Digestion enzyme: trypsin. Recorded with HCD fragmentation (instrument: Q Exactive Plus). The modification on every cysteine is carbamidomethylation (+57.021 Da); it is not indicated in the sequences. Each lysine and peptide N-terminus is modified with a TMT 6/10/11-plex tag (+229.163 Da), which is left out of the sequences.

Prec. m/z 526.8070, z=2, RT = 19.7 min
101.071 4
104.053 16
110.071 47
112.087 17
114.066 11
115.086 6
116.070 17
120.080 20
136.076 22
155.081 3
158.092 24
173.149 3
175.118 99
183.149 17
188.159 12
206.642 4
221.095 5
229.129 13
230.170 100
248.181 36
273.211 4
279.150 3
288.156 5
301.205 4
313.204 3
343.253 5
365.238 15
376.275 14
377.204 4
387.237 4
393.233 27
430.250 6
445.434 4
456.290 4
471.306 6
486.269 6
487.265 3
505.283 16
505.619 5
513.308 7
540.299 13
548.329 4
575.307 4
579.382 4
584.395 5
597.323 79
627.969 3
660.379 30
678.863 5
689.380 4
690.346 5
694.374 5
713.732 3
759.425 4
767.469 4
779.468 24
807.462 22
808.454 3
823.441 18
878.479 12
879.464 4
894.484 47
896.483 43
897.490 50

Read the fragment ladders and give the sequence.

The 2+ precursor ion, m/z 526.8070, has neutral mass 1051.599 Da.

y series, reading in from the C-terminus, initial value water plus a proton (19.018):
y1 175.118: +156.100 = R
y 456.290: +281.172 = an open gap
y 513.308: +57.018 = G
y 660.379: +147.071 = F
Step from the last y ion to MH+: 392.23 = Y with the terminal +229.16

b ladder, starting at 1.007 for a proton, read from the N-terminus:
b1 393.233: +392.226 = Y with the terminal +229.16
b2 540.299: +147.066 = F
b3 597.323: +57.024 = G
b4 694.374: +97.051 = P
b5 807.462: +113.088 = L/I
Subtract the last b ion from the whole peptide (MH+, less water): 227.13 = a gap that could be A + R, or L/I + N, or Q + V

Across the two ladders, b 807.462 to the complement of y 175.118: 71.03 = A

This spectrum was matched to YFGPIAR, which has a computed mass of 1051.602 Da. Caveat: nothing in these steps tells L from I.

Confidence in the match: confident
Explained peaks: 175.118: y1, 456.290: y4, 513.308: y5, 660.379: y6, 393.233: b1, 540.299: b2, 597.323: b3, 694.374: b4, 807.462: b5, 158.092: y1-17, 229.129: y2-17, 365.238: a1, 779.468: a5, 112.087: immonium R-17, 120.080: immonium F, 136.076: immonium Y, 230.170: tag ion